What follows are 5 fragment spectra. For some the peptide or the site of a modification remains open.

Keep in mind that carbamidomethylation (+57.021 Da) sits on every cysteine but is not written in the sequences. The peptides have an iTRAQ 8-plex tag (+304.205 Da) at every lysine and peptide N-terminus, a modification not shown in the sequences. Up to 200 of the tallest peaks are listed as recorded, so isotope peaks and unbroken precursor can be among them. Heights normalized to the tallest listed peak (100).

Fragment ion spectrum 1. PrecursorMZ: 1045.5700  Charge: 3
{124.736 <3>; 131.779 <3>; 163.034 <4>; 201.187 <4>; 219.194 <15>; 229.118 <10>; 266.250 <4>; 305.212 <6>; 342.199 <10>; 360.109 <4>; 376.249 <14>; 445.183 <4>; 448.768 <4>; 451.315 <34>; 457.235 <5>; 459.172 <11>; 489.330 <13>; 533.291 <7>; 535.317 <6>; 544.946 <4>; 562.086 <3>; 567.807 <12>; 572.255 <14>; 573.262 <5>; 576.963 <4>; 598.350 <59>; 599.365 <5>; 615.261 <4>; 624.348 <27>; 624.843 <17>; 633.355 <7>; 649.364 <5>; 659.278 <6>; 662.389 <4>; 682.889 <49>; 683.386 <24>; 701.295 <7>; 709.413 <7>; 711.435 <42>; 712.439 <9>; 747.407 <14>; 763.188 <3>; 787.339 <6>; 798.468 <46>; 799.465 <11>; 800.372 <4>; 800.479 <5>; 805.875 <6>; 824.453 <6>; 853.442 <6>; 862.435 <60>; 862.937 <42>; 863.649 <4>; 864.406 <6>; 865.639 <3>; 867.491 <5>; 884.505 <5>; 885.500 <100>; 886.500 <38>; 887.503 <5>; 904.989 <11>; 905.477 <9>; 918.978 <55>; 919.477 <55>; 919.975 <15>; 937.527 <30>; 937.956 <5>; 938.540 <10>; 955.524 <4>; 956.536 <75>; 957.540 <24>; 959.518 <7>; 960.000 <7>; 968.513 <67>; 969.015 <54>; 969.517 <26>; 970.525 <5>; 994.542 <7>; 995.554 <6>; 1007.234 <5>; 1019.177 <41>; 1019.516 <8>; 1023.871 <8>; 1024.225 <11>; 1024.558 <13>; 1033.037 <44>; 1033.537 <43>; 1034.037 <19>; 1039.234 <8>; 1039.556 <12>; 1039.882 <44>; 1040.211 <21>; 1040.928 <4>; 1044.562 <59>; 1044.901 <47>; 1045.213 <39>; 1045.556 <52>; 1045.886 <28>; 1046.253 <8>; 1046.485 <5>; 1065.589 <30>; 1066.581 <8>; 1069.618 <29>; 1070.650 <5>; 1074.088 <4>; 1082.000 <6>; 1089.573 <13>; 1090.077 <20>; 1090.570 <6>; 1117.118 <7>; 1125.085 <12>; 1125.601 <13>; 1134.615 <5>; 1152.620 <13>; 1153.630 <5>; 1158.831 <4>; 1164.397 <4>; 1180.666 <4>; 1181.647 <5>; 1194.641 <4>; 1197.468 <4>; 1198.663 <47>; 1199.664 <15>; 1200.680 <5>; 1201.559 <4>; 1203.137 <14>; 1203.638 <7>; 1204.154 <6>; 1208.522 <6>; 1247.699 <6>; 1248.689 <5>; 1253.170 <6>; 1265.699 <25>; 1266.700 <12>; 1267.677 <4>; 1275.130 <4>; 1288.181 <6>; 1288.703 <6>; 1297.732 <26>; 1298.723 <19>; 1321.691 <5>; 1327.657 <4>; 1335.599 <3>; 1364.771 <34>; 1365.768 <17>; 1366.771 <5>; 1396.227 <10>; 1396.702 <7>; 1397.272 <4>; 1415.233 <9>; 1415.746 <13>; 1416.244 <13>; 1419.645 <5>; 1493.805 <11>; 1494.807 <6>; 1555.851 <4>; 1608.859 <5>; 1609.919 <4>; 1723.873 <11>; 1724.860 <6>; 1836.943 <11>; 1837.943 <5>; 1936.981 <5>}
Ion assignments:
  451.315 y1
  598.350 y2
  711.435 y3
  798.468 y4
  885.500 y5
  956.536 y6
  1069.618 y7
  535.317 y7 2+
  1198.663 y8
  1297.732 y9
  649.364 y9 2+
  376.249 b1
  489.330 b2
  709.413 b4
  824.453 b5
  937.527 b6
  994.542 b7
  1065.589 b8
  1152.620 b9
  1265.699 b10
  1364.771 b11
  1493.805 b12
  1608.859 b13
  1723.873 b14
  1836.943 b15
  867.491 y5-H2O
  1180.666 y8-H2O
  1181.647 y8-NH3
  1090.077 y18-H2O 2+
  1134.615 b9-H2O
  1247.699 b10-H2O
  1039.234 prec-H2O 3+
  229.118 int DI
  342.199 int LVE
  459.172 int VEDD
  305.212 intact tag
  712.439 y3 13C
  799.465 y4 13C
  886.500 y5 13C
  887.503 y5 13C2
  957.540 y6 13C
  995.554 b7 13C
  1090.570 y18-H2O 2+ 13C
  1153.630 b9 13C
  1199.664 y8 13C
  1266.700 b10 13C
  1365.768 b11 13C
  1366.771 b11 13C2
  1494.807 b12 13C
  1837.943 b15 13C
Hits:
1. ALGYDIGASLVEDDIVELASSLM[Oxidation]K isolated at M+1 - 99%
Order not shown by the fragments: G3-Y4

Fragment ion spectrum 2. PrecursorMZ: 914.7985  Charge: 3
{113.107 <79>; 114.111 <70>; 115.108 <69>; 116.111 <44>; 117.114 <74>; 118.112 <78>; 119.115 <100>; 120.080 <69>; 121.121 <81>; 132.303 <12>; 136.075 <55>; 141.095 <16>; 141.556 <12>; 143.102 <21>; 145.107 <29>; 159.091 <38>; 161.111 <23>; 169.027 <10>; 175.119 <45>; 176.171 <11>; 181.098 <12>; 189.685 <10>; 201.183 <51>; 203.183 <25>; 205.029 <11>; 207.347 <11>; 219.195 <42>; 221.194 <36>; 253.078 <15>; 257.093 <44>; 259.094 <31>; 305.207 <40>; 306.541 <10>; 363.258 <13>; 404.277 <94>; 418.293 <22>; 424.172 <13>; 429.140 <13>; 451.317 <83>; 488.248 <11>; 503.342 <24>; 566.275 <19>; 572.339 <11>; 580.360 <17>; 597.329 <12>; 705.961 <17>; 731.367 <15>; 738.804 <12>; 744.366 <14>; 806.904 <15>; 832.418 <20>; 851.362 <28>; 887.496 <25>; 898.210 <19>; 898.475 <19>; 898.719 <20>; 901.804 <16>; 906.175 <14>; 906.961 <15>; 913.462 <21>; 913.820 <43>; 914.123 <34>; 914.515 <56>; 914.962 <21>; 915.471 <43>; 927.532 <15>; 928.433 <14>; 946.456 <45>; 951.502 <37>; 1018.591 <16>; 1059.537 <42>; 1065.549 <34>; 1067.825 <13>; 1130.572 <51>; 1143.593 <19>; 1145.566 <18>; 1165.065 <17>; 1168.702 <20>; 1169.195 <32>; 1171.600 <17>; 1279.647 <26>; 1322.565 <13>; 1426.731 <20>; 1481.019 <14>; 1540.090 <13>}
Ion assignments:
  175.119 y1
  731.367 y7
  832.418 y8
  946.456 y9
  1059.537 y10
  1130.572 y11
  951.502 b6
  1065.549 b8
  1279.647 b10
  1426.731 b11
  928.433 y9-H2O
  159.091 immonium W
  113.107 reporter
  114.111 reporter
  115.108 reporter
  116.111 reporter
  117.114 reporter
  118.112 reporter
  119.115 reporter
  121.121 reporter
Hits:
1. M[Oxidation]LDTAVGGVDFWALNTDAQ[Deamidated]ALGR - 80%

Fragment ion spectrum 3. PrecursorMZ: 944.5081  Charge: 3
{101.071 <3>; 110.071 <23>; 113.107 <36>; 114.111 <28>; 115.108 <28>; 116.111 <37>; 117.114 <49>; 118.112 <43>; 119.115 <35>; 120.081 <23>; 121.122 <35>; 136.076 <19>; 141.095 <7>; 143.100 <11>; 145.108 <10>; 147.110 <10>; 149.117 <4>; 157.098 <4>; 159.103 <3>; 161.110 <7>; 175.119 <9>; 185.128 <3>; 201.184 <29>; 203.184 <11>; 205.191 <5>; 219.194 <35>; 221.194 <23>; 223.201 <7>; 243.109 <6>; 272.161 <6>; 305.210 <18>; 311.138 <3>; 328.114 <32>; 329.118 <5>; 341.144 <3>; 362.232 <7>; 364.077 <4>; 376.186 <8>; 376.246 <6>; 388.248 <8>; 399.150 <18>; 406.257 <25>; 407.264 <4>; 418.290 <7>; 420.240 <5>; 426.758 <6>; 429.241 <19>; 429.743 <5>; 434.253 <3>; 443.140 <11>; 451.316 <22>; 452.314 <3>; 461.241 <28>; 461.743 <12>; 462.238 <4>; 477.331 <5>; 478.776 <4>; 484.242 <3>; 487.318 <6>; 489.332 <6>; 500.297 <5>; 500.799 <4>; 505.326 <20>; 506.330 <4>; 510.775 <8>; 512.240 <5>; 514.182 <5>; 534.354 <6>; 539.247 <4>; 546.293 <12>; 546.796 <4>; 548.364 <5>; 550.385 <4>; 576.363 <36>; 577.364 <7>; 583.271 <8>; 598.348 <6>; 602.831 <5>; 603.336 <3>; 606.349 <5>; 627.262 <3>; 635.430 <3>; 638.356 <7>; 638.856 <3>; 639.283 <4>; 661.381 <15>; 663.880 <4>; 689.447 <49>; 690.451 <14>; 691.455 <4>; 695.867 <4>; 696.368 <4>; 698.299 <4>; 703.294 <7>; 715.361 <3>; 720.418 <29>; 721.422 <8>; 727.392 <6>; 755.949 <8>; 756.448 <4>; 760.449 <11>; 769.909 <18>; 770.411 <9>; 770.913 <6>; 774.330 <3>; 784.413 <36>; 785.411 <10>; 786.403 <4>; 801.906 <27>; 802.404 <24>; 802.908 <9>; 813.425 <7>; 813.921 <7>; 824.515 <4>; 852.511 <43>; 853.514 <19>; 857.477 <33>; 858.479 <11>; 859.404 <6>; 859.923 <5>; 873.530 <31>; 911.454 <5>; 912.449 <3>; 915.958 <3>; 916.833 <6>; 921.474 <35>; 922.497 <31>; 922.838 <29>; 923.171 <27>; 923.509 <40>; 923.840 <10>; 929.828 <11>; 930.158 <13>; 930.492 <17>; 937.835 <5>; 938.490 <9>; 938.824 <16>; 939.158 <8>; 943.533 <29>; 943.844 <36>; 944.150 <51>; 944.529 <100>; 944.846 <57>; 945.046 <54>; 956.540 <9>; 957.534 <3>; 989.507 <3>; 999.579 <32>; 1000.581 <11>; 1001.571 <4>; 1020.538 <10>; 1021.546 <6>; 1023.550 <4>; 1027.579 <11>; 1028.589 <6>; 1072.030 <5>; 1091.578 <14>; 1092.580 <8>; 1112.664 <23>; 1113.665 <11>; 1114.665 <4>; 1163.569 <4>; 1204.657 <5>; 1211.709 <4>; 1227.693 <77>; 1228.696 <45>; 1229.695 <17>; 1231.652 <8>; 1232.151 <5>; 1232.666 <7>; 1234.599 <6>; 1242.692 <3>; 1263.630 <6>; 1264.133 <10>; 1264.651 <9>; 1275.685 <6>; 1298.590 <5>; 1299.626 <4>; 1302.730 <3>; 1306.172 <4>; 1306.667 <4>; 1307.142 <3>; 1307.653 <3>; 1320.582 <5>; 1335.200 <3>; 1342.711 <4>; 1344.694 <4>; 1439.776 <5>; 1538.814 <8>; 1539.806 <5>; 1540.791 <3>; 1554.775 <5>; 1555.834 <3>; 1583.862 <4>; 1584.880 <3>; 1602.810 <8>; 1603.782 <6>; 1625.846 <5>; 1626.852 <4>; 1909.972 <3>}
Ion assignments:
  451.316 y1
  598.348 y2
  727.392 y3
  784.413 y4
  921.474 y5
  461.241 y5 2+
  1020.538 y6
  510.775 y6 2+
  1091.578 y7
  546.293 y7 2+
  1204.657 y8
  602.831 y8 2+
  1275.685 y9
  638.356 y9 2+
  695.867 y10 2+
  1602.810 y12
  801.906 y12 2+
  915.958 y14 2+
  989.507 y15 2+
  406.257 b1
  505.326 b2
  576.363 b3
  689.447 b4
  852.511 b5
  999.579 b6
  1112.664 b7
  1227.693 b8
  1439.776 b10
  1554.775 b11
  1625.846 b12
  1023.550 b16 2+
  534.354 y2-CH4SO
  720.418 y4-CH4SO
  857.477 y5-CH4SO
  429.241 y5-CH4SO 2+
  956.540 y6-CH4SO
  478.776 y6-CH4SO 2+
  1027.579 y7-CH4SO
  1211.709 y9-CH4SO
  1538.814 y12-CH4SO
  769.909 y12-CH4SO 2+
  487.318 b2-H2O
  477.331 a2
  548.364 a3
  824.515 a5
  922.497 prec-CH4SO 3+
  937.835 prec-H2O 3+
  185.128 int AL
  311.138 int YF
  328.114 int DPD
  376.186 int FLD
  399.150 int PDDA
  443.140 int DPDD
  539.247 int YFLD
  583.271 int PDDALA
  110.071 immonium H
  136.076 immonium Y
  305.210 intact tag
  113.107 reporter
  114.111 reporter
  115.108 reporter
  116.111 reporter
  117.114 reporter
  118.112 reporter
  119.115 reporter
  121.122 reporter
  329.118 int DPD 13C
  407.264 b1 13C
  429.743 y5-CH4SO 2+ 13C
  461.743 y5 2+ 13C
  506.330 b2 13C
  546.796 y7 2+ 13C
  577.364 b3 13C
  603.336 y8 2+ 13C
  638.856 y9 2+ 13C
  690.451 b4 13C
  691.455 b4 13C2
  696.368 y10 2+ 13C
  721.422 y4-CH4SO 13C
  770.411 y12-CH4SO 2+ 13C
  770.913 y12-CH4SO 2+ 13C2
  785.411 y4 13C
  802.404 y12 2+ 13C
  802.908 y12 2+ 13C2
  853.514 b5 13C
  858.479 y5-CH4SO 13C
  922.838 prec-CH4SO 3+ 13C
  923.171 prec-CH4SO 3+ 13C2
  923.509 prec-CH4SO 3+ 13C3
  1000.581 b6 13C
  1021.546 y6 13C
  1028.589 y7-CH4SO 13C
  1092.580 y7 13C
  1113.665 b7 13C
  1114.665 b7 13C2
  1228.696 b8 13C
  1229.695 b8 13C2
  1539.806 y12-CH4SO 13C
  1626.852 b12 13C
Hits:
1. TVALYFLDPDDALAVHGEM[Oxidation]K isolated at M+2 - 99%
Order not shown by the fragments: P9-D10

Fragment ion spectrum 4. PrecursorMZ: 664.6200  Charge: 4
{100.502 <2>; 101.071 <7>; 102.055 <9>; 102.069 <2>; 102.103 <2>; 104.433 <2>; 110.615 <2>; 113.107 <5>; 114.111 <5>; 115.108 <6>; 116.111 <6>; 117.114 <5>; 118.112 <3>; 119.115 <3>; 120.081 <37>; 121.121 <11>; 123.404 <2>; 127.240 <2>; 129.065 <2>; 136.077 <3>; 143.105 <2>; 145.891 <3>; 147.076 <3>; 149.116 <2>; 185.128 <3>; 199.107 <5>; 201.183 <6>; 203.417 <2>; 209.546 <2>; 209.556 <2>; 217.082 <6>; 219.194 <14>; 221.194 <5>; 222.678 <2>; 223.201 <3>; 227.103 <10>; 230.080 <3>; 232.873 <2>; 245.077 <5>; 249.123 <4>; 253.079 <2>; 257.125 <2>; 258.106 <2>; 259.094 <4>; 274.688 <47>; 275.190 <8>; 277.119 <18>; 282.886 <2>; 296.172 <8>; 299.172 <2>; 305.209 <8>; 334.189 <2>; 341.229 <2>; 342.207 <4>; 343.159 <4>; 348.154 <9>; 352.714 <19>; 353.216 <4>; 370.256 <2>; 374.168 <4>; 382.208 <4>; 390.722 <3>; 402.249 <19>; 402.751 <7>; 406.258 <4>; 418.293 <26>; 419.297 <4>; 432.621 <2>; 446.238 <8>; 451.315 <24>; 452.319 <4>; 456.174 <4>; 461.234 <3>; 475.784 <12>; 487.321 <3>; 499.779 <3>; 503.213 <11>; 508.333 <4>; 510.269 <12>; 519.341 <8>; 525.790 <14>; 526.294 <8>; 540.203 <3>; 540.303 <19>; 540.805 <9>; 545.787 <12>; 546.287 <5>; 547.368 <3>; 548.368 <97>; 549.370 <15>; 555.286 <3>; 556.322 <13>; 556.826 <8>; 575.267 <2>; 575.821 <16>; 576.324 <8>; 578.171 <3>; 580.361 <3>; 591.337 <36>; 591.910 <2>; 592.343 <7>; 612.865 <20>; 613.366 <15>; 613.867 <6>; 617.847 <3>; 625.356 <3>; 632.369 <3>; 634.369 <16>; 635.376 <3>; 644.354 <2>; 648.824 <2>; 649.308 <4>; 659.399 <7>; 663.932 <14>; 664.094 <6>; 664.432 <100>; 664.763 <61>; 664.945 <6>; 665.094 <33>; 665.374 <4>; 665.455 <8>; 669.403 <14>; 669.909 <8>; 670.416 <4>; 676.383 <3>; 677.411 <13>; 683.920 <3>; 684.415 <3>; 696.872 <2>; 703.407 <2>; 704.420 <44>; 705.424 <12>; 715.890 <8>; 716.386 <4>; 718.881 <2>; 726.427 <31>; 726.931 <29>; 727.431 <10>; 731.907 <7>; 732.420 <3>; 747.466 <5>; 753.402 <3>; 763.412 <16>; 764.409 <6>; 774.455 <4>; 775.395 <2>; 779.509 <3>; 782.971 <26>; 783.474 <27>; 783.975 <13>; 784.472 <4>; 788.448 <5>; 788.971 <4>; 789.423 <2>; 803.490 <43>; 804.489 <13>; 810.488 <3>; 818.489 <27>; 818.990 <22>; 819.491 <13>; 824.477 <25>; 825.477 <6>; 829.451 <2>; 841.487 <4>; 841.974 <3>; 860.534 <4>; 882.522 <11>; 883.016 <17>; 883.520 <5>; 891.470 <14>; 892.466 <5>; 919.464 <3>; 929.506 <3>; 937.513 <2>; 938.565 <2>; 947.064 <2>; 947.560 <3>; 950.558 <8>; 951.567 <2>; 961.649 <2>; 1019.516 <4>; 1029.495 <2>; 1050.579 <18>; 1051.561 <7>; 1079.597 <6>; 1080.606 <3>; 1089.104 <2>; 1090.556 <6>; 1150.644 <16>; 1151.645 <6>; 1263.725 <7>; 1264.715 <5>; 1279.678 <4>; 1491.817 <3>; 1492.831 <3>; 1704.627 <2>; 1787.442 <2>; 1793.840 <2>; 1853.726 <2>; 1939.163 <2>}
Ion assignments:
  451.315 y1
  548.368 y2
  274.688 y2 2+
  677.411 y3
  824.477 y4
  1050.579 y6
  525.790 y6 2+
  406.258 b1
  591.337 b3
  704.420 b4
  803.490 b5
  950.558 b6
  1079.597 b7
  1150.644 b8
  1263.725 b9
  659.399 y3-H2O
  299.172 int GQL
  348.154 int FEA
  374.168 int PEF
  461.234 int FEAL
  503.213 int PEFE
  101.071 immonium Q
  102.055 immonium E
  305.209 intact tag
  113.107 reporter
  114.111 reporter
  115.108 reporter
  116.111 reporter
  117.114 reporter
  118.112 reporter
  119.115 reporter
  121.121 reporter
  275.190 y2 2+ 13C
  452.319 y1 13C
  526.294 y6 2+ 13C
  549.370 y2 13C
  592.343 b3 13C
  705.424 b4 13C
  804.489 b5 13C
  825.477 y4 13C
  951.567 b6 13C
  1080.606 b7 13C
  1151.645 b8 13C
Hits:
1. TGQLVFEALLNNPEFEPK isolated at M+1 - 35%
2. TGQLVFEALLN[Deamidated]NPEFEPK - 30%
3. TGQLVFEALLNN[Deamidated]PEFEPK - 25%

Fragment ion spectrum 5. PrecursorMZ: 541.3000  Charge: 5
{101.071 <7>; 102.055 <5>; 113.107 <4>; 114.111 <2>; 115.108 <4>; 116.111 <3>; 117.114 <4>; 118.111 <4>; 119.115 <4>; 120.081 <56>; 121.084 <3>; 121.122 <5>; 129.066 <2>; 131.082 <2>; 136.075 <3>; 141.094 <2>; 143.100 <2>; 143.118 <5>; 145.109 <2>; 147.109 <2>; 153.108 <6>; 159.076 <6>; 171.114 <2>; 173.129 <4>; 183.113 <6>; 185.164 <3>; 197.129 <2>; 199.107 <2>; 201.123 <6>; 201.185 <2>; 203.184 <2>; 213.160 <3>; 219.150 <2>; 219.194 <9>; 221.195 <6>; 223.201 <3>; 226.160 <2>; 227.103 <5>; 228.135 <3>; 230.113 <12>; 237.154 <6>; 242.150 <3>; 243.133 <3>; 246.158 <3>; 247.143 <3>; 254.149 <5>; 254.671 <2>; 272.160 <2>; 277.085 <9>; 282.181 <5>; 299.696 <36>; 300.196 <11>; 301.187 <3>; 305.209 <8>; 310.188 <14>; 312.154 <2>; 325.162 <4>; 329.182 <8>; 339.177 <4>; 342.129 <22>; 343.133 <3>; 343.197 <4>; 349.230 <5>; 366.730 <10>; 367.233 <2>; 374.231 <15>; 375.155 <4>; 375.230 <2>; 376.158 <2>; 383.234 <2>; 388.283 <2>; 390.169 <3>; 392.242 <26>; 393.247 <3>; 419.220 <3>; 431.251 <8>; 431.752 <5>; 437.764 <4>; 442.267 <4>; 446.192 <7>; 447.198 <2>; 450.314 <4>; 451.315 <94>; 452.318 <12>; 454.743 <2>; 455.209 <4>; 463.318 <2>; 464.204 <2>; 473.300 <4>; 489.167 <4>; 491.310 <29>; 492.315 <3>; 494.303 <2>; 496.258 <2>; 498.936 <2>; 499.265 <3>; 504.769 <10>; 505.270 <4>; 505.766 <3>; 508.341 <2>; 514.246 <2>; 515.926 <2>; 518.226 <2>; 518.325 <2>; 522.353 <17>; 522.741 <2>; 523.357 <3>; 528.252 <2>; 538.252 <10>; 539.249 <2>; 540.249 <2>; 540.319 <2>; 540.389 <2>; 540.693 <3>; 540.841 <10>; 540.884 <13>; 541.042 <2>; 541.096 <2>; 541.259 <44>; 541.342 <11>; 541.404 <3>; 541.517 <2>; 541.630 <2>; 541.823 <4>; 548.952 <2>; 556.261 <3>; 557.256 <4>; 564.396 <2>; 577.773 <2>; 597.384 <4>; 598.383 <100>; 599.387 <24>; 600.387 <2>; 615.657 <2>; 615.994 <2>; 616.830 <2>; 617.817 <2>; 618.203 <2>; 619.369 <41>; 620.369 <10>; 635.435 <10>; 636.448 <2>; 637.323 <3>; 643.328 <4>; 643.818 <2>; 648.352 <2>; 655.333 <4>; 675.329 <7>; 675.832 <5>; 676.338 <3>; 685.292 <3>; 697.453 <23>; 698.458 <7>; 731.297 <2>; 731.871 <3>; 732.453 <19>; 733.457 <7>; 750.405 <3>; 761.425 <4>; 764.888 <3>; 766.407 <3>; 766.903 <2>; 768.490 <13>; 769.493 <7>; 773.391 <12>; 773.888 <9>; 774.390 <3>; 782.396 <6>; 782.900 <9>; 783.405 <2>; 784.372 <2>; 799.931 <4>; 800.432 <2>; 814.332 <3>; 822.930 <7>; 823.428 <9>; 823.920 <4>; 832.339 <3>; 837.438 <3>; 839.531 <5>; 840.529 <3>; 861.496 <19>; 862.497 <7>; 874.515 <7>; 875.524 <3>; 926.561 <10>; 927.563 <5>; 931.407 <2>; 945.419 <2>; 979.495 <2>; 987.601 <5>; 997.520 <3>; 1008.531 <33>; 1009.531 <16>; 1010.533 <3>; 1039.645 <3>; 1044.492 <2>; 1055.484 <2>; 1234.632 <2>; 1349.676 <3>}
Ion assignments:
  451.315 y1
  226.160 y1 2+
  598.383 y2
  299.696 y2 2+
  697.453 y3
  349.230 y3 2+
  768.490 y4
  839.531 y5
  926.561 y6
  1039.645 y7
  392.242 b1
  491.310 b2
  619.369 b3
  732.453 b4
  861.496 b5
  1008.531 b6
  1234.632 b8
  473.300 b2-H2O
  463.318 a2
  131.082 int SA-CO
  143.118 int AV-CO
  159.076 int SA
  171.114 int AV
  173.129 int TV-CO
  183.113 int TV-H2O
  185.164 int VI-CO
  199.107 int PE-CO
  201.123 int TV
  213.160 int VI
  219.150 int VF-CO
  227.103 int PE
  228.135 int VQ
  230.113 int SAA
  242.150 int QI
  243.133 int IE
  247.143 int VF
  254.149 int ISA-H2O
  272.160 int ISA
  277.085 int EM[Oxidation]
  329.182 int SAAV
  342.129 int PED
  343.197 int ISAA
  390.169 int IEM[Oxidation]
  455.209 int PEDL
  489.167 int M[Oxidation]PED
  518.226 int QIEM[Oxidation]
  556.261 int PEDLT
  101.071 immonium Q
  102.055 immonium E
  305.209 intact tag
  113.107 reporter
  114.111 reporter
  115.108 reporter
  116.111 reporter
  117.114 reporter
  118.111 reporter
  119.115 reporter
  121.122 reporter
  300.196 y2 2+ 13C
  343.133 int PED 13C
  393.247 b1 13C
  452.318 y1 13C
  492.315 b2 13C
  599.387 y2 13C
  600.387 y2 13C2
  620.369 b3 13C
  698.458 y3 13C
  733.457 b4 13C
  769.493 y4 13C
  840.529 y5 13C
  862.497 b5 13C
  927.563 y6 13C
  1009.531 b6 13C
  1010.533 b6 13C2
Hits:
1. SVQIEM[Oxidation]PEDLTVISAAVFK isolated at M+1 - 99%
Order not shown by the fragments: P7-E8, D9-V12

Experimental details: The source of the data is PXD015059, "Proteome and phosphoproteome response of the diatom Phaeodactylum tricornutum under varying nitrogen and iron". Material from Phaeodactylum tricornutum was analysed. Cleavage enzyme: trypsin. MS/MS acquired on LTQ Orbitrap Velos.